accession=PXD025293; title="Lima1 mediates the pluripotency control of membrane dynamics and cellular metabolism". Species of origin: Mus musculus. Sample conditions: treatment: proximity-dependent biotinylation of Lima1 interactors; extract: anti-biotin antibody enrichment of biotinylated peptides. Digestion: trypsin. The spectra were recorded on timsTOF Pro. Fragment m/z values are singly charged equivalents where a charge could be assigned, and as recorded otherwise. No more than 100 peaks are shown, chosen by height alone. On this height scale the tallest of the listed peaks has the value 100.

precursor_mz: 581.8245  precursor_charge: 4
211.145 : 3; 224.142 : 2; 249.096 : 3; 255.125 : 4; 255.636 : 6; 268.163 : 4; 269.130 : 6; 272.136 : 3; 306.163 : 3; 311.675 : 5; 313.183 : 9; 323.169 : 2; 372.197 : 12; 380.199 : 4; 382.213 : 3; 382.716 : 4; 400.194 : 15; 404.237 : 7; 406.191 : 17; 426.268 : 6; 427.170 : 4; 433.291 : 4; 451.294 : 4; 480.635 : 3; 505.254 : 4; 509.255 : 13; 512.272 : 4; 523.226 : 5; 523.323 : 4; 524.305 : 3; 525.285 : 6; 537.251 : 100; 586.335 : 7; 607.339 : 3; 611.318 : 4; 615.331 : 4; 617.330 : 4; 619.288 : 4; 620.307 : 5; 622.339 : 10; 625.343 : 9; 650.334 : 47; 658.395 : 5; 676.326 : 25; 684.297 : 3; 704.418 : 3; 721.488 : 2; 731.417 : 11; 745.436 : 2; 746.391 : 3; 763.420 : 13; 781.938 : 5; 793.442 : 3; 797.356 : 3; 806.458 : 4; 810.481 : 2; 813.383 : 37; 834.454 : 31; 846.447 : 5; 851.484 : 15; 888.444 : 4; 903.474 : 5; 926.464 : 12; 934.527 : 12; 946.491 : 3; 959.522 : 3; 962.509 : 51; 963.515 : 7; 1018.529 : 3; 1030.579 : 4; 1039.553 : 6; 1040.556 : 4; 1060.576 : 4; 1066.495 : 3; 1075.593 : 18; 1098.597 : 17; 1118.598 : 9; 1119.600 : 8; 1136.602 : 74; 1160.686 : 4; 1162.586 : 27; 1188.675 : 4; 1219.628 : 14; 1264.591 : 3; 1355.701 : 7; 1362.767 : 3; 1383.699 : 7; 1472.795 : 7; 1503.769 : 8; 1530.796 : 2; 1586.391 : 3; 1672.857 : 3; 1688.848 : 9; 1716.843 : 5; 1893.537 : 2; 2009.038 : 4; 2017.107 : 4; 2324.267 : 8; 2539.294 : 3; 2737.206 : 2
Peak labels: {"211.15": "internal LP", "269.13": "b(4)(2+)", "272.14": "b(2)", "313.18": "internal LAQ", "372.20": "a(3)", "382.21": "b(6)(2+)", "400.19": "b(3)", "406.19": "y(4)", "426.27": "internal ILAQ", "505.25": "y(5)", "509.26": "a(4)", "537.25": "b(4)", "586.34": "b(10)-17(2+)", "607.34": "b(16)(3+)", "622.34": "a(5)", "625.34": "y(12)(2+)", "650.33": "b(5)", "676.33": "y(7)", "746.39": "b(6)-17", "763.42": "b(6)", "806.46": "a(7)", "813.38": "y(8)", "834.45": "b(7)", "926.46": "y(9)", "962.51": "b(8)", "963.52": "b(8) 13C", "1039.55": "y(10)", "1040.56": "y(10) 13C", "1075.59": "b(9)", "1118.60": "y(11)-18", "1119.60": "y(11)-18 13C", "1136.60": "y(11)", "1160.69": "a(10)", "1188.68": "b(10)", "1362.77": "y(13)", "1472.80": "y(14)-18", "2017.11": "b(18)-17", "2324.27": "prec"}
Putative peptide: RDQHILAQLLPLLHGNVN(+0.98)GSK (95%)
Calculated monoisotopic mass: 2323.2761 Da
Explained intensity: 65%
Protein: Chromatin assembly factor 1 subunit A (Chaf1a, Q9QWF0)